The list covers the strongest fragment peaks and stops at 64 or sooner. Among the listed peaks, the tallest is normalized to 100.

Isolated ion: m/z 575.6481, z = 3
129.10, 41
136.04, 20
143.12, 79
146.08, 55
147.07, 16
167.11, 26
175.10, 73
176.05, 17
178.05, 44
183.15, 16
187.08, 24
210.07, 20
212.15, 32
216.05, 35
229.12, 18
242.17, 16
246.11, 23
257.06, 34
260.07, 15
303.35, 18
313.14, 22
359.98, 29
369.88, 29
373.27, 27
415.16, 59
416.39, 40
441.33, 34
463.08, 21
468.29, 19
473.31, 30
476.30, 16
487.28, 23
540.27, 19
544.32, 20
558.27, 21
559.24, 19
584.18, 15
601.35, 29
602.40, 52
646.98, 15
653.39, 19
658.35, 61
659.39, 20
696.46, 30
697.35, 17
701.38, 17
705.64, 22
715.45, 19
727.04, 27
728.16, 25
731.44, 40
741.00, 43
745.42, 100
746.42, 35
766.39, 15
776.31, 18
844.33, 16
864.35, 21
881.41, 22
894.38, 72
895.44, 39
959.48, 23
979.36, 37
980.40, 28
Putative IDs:
#1 GKH[Carbamidomethyl]C[Carbamidomethyl]ILDVSGNAIKR - uncertain
#2 GK[Carbamidomethyl]HC[Carbamidomethyl]ILDVSGNAIKR - outside chance
What each peak is, taking the likeliest candidate:
y1 +R	175.10
y4 +AIK	487.28
y5 +N	601.35
y6 +G	658.35
y7 +S	745.42
y7^2	373.27
y9 +DV	959.48
b4	540.27
b5 +I	653.39
b6 +L	766.39
b7 +D	881.41
b7^2	441.33
y6 M+1	659.39
y7 M+1	746.42

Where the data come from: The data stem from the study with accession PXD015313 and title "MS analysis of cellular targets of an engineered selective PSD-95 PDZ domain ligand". Source species: Rattus norvegicus. Recorded for this sample: strain: Sprague-Dawley; material: brain lysate pull-down; extract: streptavidin pull-down, in-gel tryptic digest. Proteins were cut into peptides with trypsin. MS2 spectra: HCD, acquired on Orbitrap Fusion Lumos. Fragment m/z values are accurate only to about 0.5.